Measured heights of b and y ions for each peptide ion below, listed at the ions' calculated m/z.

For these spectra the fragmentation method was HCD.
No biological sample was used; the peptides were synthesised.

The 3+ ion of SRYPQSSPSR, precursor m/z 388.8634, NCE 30
(175.119 | 20) "y1"
(180.106 | 21) "y3²⁺"
(204.106 | 2) "b3²⁺"
(223.622 | 4) "y4²⁺"
(244.140 | 33) "b2"
(252.632 | 2) "b4²⁺"
(262.151 | 13) "y2"
(316.661 | 4) "b5²⁺"
(359.204 | 95) "y3"
(379.693 | 1) "y7²⁺"
(407.204 | 100) "b3"
(446.236 | 28) "y4"
(504.257 | 4) "b4"
(533.268 | 75) "y5"
(539.275 | 1) "y9²⁺"
(632.315 | 17) "b5"
(661.326 | 3) "y6"
(719.347 | 6) "b6"
(806.379 | 1) "b7"

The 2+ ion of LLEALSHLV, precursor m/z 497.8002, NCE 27
(118.086 | 1) "y1"
(227.175 | 52) "b2"
(231.170 | 2) "y2"
(284.676 | 2) "y5²⁺"
(356.218 | 10) "b3"
(368.229 | 11) "y3"
(382.719 | 1) "b7²⁺"
(427.255 | 7) "b4"
(439.261 | 1) "b8²⁺"
(441.258 | 4) "y8²⁺"
(455.261 | 23) "y4"
(540.339 | 1) "b5"
(568.345 | 19) "y5"
(639.382 | 31) "y6"
(764.430 | 5) "b7"
(768.425 | 100) "y7"
(877.514 | 1) "b8"
(881.509 | 20) "y8"

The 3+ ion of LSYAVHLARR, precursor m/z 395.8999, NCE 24
(175.119 | 4) "y1"
(201.123 | 7) "b2"
(258.174 | 1) "y4²⁺"
(326.704 | 3) "y5²⁺"
(331.220 | 1) "y2"
(364.187 | 1) "b3"
(376.238 | 5) "y6²⁺"
(402.257 | 1) "y3"
(411.756 | 16) "y7²⁺"
(493.288 | 66) "y8²⁺"
(515.341 | 1) "y4"
(536.804 | 100) "y9²⁺"
(652.400 | 1) "y5"

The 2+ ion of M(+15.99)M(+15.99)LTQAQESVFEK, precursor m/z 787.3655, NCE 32
(147.113 | 23) "y1"
(276.155 | 21) "y2"
(295.078 | 100) "b2"
(408.162 | 29) "b3"
(423.224 | 58) "y3"
(509.210 | 18) "b4"
(522.292 | 16) "y4"
(609.324 | 33) "y5"
(637.268 | 7) "b5"
(708.305 | 10) "b6"
(738.367 | 28) "y6"
(866.425 | 24) "y7"
(937.463 | 63) "y8"
(1065.521 | 34) "y9"
(1166.569 | 82) "y10"
(1279.653 | 43) "y11"

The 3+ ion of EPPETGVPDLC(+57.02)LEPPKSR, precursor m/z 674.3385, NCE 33
(175.119 | 5) "y1"
(227.103 | 38) "b2"
(262.151 | 4) "y2"
(292.679 | 15) "y5²⁺"
(390.246 | 2) "y3"
(487.299 | 11) "y4"
(493.758 | 5) "y8²⁺"
(550.300 | 8) "y9²⁺"
(584.352 | 100) "y5"
(656.340 | 66) "y11²⁺"
(705.874 | 3) "y12²⁺"
(710.336 | 7) "b7"
(713.394 | 21) "y6"
(734.385 | 3) "y13²⁺"
(784.909 | 4) "y14²⁺"
(826.478 | 19) "y7"
(849.430 | 2) "y15²⁺"
(880.432 | 5) "b16²⁺"
(897.956 | 7) "y16²⁺"
(986.509 | 17) "y8"
(1099.593 | 8) "y9"
(1214.620 | 3) "y10"
(1311.673 | 38) "y11"
(1467.762 | 2) "y13"
(1568.810 | 2) "y14"

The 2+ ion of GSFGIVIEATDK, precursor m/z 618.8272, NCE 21
(145.061 | 2) "b2"
(147.113 | 1) "y1"
(262.140 | 4) "y2"
(292.129 | 3) "b3"
(349.151 | 21) "b4"
(363.187 | 5) "y3"
(388.213 | 1) "y7²⁺"
(444.755 | 1) "y8²⁺"
(462.235 | 33) "b5"
(473.266 | 1) "y9²⁺"
(546.800 | 33) "y10²⁺"
(561.303 | 16) "b6"
(563.267 | 18) "y5"
(590.316 | 2) "y11²⁺"
(674.387 | 7) "b7"
(676.351 | 45) "y6"
(775.420 | 100) "y7"
(803.430 | 4) "b8"
(874.467 | 2) "b9"
(888.504 | 14) "y8"
(945.525 | 30) "y9"
(975.515 | 1) "b10"
(1090.542 | 1) "b11"
(1092.594 | 4) "y10"

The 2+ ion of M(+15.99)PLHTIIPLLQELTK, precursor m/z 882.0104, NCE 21
(147.113 | 12) "y1"
(245.095 | 32) "b2"
(248.160 | 24) "y2"
(358.180 | 65) "b3"
(361.245 | 17) "y3"
(490.287 | 13) "y4"
(495.238 | 73) "b4"
(596.286 | 47) "b5"
(618.346 | 11) "y5"
(701.892 | 28) "b12²⁺"
(703.424 | 51) "y12²⁺"
(709.370 | 44) "b6"
(758.434 | 22) "b13²⁺"
(759.966 | 84) "y13²⁺"
(808.493 | 10) "y14²⁺"
(808.958 | 22) "b14²⁺"
(822.454 | 94) "b7"
(941.567 | 100) "y8"
(1054.651 | 58) "y9"
(1145.675 | 11) "b10"
(1167.735 | 37) "y10"
(1268.782 | 67) "y11"
(1405.841 | 56) "y12"
(1515.860 | 10) "b13"
(1616.908 | 8) "b14"

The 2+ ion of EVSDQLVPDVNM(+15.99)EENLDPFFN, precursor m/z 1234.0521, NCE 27
(133.061 | 8) "y1"
(280.129 | 27) "y2"
(524.250 | 100) "y4"
(559.236 | 22) "b5"
(639.277 | 24) "y5"
(672.320 | 100) "b6"
(771.388 | 90) "b7"
(1696.716 | 69) "y14"

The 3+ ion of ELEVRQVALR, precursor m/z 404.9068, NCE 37
(175.119 | 100) "y1"
(243.134 | 5) "b2"
(288.203 | 25) "y2"
(359.240 | 69) "y3"
(371.738 | 40) "y6²⁺"
(421.272 | 82) "y7²⁺"
(458.309 | 34) "y4"
(485.793 | 60) "y8²⁺"
(542.335 | 9) "y9²⁺"
(586.367 | 36) "y5"

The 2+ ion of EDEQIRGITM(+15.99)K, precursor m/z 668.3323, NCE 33
(147.113 | 100) "y1"
(245.077 | 45) "b2"
(294.148 | 74) "y2"
(374.119 | 21) "b3"
(395.196 | 57) "y3"
(481.776 | 26) "y8²⁺"
(502.178 | 24) "b4"
(521.762 | 6) "b9²⁺"
(546.298 | 98) "y9²⁺"
(565.301 | 21) "y5"
(595.280 | 4) "b10²⁺"
(603.811 | 34) "y10²⁺"
(615.262 | 5) "b5"
(721.403 | 36) "y6"
(771.363 | 31) "b6"
(828.385 | 29) "b7"
(834.487 | 38) "y7"
(941.469 | 88) "b8"
(962.545 | 24) "y8"
(1042.516 | 92) "b9"
(1091.588 | 15) "y9"
(1189.552 | 28) "b10"
(1206.615 | 5) "y10"

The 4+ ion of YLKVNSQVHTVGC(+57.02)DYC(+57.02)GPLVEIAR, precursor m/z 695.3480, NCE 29
(175.119 | 12) "y1"
(246.156 | 5) "y2"
(277.155 | 6) "b2"
(294.179 | 3) "y5²⁺"
(359.240 | 13) "y3"
(399.248 | 34) "y7²⁺"
(405.250 | 3) "b3"
(417.229 | 2) "b7²⁺"
(427.758 | 8) "y8²⁺"
(442.910 | 2) "b12³⁺"
(488.283 | 45) "y4"
(504.318 | 6) "b4"
(507.774 | 7) "y9²⁺"
(534.596 | 5) "b14³⁺"
(585.817 | 7) "b10²⁺"
(587.351 | 54) "y5"
(635.351 | 10) "b11²⁺"
(693.652 | 2) "b18³⁺"
(700.435 | 21) "y6"
(743.877 | 12) "b13²⁺"
(797.488 | 54) "y7"
(801.391 | 100) "b14²⁺"
(854.509 | 90) "y8"
(882.922 | 22) "b15²⁺"
(932.520 | 6) "b8"
(962.938 | 6) "b16²⁺"
(991.448 | 19) "b17²⁺"
(1014.540 | 26) "y9"
(1069.579 | 5) "b9"
(1096.517 | 3) "b19²⁺"
(1170.627 | 2) "b10"
(1269.695 | 2) "b11"

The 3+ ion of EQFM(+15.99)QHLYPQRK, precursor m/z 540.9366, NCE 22
(147.113 | 2) "y1"
(258.108 | 8) "b2"
(264.666 | 14) "y4²⁺"
(346.198 | 3) "y5²⁺"
(402.740 | 3) "y6²⁺"
(465.711 | 2) "b7²⁺"
(471.269 | 10) "y7²⁺"
(528.325 | 41) "y4"
(547.242 | 3) "b8²⁺"
(608.816 | 41) "y9²⁺"
(682.351 | 100) "y10²⁺"
(691.389 | 8) "y5"
(746.380 | 2) "y11²⁺"